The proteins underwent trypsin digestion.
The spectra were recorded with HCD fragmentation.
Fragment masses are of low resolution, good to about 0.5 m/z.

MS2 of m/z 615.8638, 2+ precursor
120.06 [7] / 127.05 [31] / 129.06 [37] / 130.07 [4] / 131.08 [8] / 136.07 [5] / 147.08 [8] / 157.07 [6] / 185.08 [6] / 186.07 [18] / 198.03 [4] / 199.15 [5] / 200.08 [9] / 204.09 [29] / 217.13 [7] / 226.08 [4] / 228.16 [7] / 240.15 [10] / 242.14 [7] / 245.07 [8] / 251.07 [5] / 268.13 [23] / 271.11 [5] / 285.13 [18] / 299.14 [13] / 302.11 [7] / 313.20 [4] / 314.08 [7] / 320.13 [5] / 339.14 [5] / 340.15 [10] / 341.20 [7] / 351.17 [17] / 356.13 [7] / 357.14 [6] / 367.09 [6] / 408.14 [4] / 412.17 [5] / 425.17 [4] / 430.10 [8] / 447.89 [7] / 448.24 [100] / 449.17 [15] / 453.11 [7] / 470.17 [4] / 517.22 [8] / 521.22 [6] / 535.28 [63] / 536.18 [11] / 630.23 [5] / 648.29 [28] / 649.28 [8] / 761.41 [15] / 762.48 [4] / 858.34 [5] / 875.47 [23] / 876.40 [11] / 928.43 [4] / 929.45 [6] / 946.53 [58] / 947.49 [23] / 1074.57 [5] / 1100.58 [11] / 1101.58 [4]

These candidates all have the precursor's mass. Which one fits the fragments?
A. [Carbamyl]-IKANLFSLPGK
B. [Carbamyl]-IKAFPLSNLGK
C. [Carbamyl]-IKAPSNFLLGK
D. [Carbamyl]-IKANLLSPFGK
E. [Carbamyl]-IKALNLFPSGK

Best fit: D
Matches among the b and y ions: 12 for A, 9 for B, 11 for C, 15 for D and 12 for E.

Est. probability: 0.90
What each peak is: 147.08 -> y1; 204.09 -> y2; 351.17 -> y3; 448.24 -> y4; 535.28 -> y5; 648.29 -> y6; 761.41 -> y7; 875.47 -> y8; 946.53 -> y9; 1074.57 -> y10; 157.07 -> b1; 285.13 -> b2; 356.13 -> b3; 470.17 -> b4; 186.07 -> y2-18; 517.22 -> y5-18; 928.43 -> y9-18; 929.45 -> y9-17; 268.13 -> b2-17; 339.14 -> b3-17; 129.06 -> a1; 120.06 -> immonium F; 449.17 -> y4 13C; 536.18 -> y5 13C; 649.28 -> y6 13C; 762.48 -> y7 13C; 876.40 -> y8 13C; 947.49 -> y9 13C